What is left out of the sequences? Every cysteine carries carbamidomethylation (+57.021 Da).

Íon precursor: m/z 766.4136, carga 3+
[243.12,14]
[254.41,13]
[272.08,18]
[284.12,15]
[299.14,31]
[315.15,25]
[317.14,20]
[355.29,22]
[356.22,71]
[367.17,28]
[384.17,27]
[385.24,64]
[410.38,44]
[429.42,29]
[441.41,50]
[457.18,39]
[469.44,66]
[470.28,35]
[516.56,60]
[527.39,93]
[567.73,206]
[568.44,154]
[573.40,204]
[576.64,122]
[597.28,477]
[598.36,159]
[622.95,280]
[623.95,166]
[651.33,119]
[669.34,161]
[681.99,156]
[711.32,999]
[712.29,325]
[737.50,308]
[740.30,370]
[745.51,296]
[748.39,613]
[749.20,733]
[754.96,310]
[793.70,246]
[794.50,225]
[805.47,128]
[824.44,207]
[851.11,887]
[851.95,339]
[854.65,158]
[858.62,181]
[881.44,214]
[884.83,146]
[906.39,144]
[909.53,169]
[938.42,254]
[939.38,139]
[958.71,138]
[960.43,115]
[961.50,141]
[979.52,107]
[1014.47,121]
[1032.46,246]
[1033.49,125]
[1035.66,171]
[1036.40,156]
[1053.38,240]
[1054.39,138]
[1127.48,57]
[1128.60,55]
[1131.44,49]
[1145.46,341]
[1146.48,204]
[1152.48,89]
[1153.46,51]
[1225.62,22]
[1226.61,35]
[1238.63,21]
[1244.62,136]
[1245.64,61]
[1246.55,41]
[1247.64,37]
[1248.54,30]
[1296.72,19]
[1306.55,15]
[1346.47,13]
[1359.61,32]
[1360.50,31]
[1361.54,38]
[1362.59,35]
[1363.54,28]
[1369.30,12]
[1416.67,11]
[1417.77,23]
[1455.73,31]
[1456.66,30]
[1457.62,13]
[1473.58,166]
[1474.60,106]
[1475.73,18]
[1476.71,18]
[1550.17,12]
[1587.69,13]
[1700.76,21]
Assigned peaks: y3 +SLR[+10.0083] 385.24; y5 +PD 597.28; y5^2+ 299.14; y6 +N 711.32; y6^2+ 356.22; y7 +I 824.44; y8 +G 881.44; y9 +G 938.42; y10 +D 1053.38; y10^2+ 527.39; y11 +V 1152.48; y11^2+ 576.64; y18^2+ 979.52; b6 669.34; b8 +YE 961.50; b9 +A 1032.46; b10 +I 1145.46; b10^2+ 573.40; b11 +V 1244.62; b11^2+ 622.95; b12 +D 1359.61; b13 +G 1416.67; b14^2+ +G 737.50; b15^2+ +I 793.70; b16 +N 1700.76; b16^2+ 851.11; y3-H2O 367.17; y11-H2O^2+ 567.73; b6-H2O 651.33; b9-H2O 1014.47; b11-H2O 1226.61; b14-H2O 1455.73; b5 or y11-NH3^2+ 568.44; y17-NH3^2+ or y17-H2O^2+ 906.39; y10-NH3 or y19^2+ 1036.40; y5 iso1 598.36; y6 iso1 712.29; y9 iso1 939.38; b9 iso1 1033.49; y10 iso1 1054.39; b10 iso1 1146.48; y11 iso1 1153.46; b11 iso1 1245.64; b12 iso1 1360.50; b14-H2O iso1 1456.66
Possible sequences:
1. LLLEVTYEAIVDGGINPDSLR[+10.0083] - 99%
Bond coverage: 12 of 20
Order taken from the database: E4-T6, Y7-E8, P17-D18, S19-R21

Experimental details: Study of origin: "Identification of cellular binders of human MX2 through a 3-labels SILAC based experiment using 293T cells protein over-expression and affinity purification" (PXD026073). The biological source of the sample is Homo sapiens. Recorded for this sample: strain: 293T; material: cell lysate; extract: streptavidin affinity purification. The proteins had been digested by trypsin. Mass spectrometer: LTQ Orbitrap Velos. The fragment scans are low resolution (about ±0.5 m/z).